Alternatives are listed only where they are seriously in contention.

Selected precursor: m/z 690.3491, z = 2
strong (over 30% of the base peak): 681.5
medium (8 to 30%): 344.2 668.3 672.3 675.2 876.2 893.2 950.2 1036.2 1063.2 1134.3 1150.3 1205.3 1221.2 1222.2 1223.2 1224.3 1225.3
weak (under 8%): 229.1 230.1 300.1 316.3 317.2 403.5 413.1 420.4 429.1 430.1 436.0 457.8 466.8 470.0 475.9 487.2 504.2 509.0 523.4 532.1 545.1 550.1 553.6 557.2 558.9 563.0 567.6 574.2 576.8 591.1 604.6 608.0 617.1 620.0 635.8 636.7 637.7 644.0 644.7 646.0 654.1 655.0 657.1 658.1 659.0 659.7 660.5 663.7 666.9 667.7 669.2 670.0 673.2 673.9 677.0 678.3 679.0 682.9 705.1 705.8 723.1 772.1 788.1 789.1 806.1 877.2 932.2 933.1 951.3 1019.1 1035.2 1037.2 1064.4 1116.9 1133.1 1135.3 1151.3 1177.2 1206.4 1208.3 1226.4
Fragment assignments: 574.2 (y6+) | 675.2 (y7+) | 876.2 (y9+) | 1036.2 (y10+) | 344.2 (b1+) | 504.2 (b2+) | 591.1 (b3+) | 705.1 (b4+) | 806.1 (b5+) | 893.2 (b6+) | 950.2 (b7+) | 1063.2 (b8+) | 1134.3 (b9+) | 1205.3 (b10+) | 681.5 (precursor-H2O++) | 877.2 (y9+ isotope) | 951.3 (b7+ isotope) | 1037.2 (y10+ isotope) | 1064.4 (b8+ isotope) | 1135.3 (b9+ isotope) | 1206.4 (b10+ isotope)
Peptide matches: {"(tmt)-NC(cam)SNTSGLAAR": "secure"}
Precursor mass error: +0.8 ppm | Share of listed intensity explained: 50% | Backbone bonds with an ion: 10 of 10 | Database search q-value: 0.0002 | Source protein: Lysine-specific demethylase 6A (Kdm6a, O70546) | Taxon: Mus musculus | Measured neutral mass: 1378.684 Da | Order not fixed by the main ion series: none

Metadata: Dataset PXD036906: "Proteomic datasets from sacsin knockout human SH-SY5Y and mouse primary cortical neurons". Organism: Mus musculus. Peptides were generated by digestion with trypsin. The data were collected using CID fragmentation. Expect fragment mass errors of up to 0.5 m/z.